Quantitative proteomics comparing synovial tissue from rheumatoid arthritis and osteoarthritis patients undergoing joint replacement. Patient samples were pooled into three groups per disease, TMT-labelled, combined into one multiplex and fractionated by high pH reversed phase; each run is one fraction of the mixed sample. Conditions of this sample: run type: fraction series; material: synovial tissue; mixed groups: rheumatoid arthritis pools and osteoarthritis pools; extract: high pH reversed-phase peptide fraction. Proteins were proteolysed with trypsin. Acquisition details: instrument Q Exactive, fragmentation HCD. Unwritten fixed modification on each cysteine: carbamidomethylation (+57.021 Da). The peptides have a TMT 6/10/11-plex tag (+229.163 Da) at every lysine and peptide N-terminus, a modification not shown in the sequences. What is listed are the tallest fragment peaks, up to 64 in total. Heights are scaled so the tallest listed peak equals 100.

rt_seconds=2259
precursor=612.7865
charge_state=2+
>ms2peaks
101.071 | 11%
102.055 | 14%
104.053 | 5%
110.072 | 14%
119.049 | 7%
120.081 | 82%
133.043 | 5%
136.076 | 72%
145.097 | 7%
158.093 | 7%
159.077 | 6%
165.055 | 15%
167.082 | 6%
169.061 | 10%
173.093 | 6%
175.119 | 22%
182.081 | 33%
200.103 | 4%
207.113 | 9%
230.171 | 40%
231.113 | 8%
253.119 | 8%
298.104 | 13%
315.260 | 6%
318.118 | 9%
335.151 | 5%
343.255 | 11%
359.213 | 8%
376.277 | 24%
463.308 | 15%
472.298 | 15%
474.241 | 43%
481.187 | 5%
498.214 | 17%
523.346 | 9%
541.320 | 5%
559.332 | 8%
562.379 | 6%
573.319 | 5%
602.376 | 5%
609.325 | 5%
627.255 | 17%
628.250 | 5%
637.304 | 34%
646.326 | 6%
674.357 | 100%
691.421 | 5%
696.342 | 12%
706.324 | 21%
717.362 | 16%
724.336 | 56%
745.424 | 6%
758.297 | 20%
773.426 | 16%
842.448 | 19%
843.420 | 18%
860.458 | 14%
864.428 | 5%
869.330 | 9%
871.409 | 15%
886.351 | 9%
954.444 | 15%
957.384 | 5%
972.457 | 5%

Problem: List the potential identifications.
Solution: EDYSFTAY (firm)

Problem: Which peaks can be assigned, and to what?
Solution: [(102.055, "imm. E"), (120.081, "imm. F"), (136.076, "imm. Y"), (182.081, "y1"), (230.171, "intact tag"), (253.119, "y2"), (359.213, "b1"), (474.241, "b2"), (637.304, "b3"), (696.342, "a4"), (706.324, "b4-H2O"), (724.336, "b4"), (871.409, "b5"), (954.444, "b6-H2O"), (972.457, "b6")]

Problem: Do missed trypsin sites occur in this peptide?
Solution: It has none.

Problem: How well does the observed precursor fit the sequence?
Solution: That is an error of +2.9 ppm, since the calculated m/z is 612.7847.

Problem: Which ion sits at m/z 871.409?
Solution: m/z 871.409 is due to b5, that is, the first 5 residues (EDYSF), charge 1+.